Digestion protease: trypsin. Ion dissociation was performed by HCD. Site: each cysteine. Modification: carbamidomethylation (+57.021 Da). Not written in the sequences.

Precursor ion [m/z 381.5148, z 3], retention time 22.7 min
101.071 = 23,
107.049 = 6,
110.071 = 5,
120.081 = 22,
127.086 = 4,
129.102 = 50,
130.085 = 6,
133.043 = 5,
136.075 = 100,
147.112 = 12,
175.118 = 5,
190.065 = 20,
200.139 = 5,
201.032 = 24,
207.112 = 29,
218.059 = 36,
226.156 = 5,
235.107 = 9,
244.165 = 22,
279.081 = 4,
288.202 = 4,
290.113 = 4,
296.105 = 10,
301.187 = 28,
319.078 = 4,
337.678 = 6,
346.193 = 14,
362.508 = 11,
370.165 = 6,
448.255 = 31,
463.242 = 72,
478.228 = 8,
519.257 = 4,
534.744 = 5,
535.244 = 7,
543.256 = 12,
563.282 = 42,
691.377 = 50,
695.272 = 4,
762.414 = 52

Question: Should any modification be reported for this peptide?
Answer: Yes, specifically deamidation on N6.

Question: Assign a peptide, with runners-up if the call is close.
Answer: GCYAKN[Deamidated]FGPK
Posterior probability: 99%

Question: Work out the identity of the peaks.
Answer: imm. F at 120.081, y1-H2O at 129.102, y1-NH3 at 130.085, imm. C(cam) at 133.043, imm. Y at 136.075, y1 at 147.112, a2 at 190.065, int(AK) at 200.139, int(YA-CO) at 207.112, b2 at 218.059, y2-H2O at 226.156, int(YA) at 235.107, y2 at 244.165, y3 at 301.187, y6-NH3++ at 337.678, y6++ at 346.193, y9+++ at 362.508, y4 at 448.255, y8++ at 463.242, int(YAKN[Deamidated]) at 478.228, y9-NH3++ at 534.744, y9++ at 543.256, y5 at 563.282, y6 at 691.377, y7 at 762.414